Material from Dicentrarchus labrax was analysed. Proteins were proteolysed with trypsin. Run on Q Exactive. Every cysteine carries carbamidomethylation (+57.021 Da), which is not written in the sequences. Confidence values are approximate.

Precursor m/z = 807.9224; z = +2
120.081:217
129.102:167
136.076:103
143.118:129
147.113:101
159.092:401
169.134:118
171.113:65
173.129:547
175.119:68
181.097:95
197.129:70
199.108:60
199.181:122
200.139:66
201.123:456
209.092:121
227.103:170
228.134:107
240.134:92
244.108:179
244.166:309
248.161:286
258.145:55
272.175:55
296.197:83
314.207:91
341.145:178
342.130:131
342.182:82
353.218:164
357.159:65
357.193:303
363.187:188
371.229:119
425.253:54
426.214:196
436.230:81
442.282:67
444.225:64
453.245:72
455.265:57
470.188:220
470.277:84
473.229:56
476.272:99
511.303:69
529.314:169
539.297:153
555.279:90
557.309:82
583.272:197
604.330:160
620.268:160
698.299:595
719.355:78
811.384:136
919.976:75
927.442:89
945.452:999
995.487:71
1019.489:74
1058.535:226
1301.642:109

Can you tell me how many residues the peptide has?
13 residues long.

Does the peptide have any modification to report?
No, nothing to report.

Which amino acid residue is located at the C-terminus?
R = arginine.

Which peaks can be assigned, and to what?
y1 +R at 175.12 | y2 +P at 272.18 | y7 at 945.45 | y7²⁺ at 473.23 | y8 +I at 1058.54 | b3 +TGV at 258.15 | b4 +L at 371.23 | b5 +W at 557.31 | y7-H2O at 927.44 | b3-H2O at 240.13 | b4-H2O at 353.22 | b5-H2O at 539.30 | a5 at 529.31 | immonium W at 159.09

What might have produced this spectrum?
TGVLWIRDELCPR - high, 95%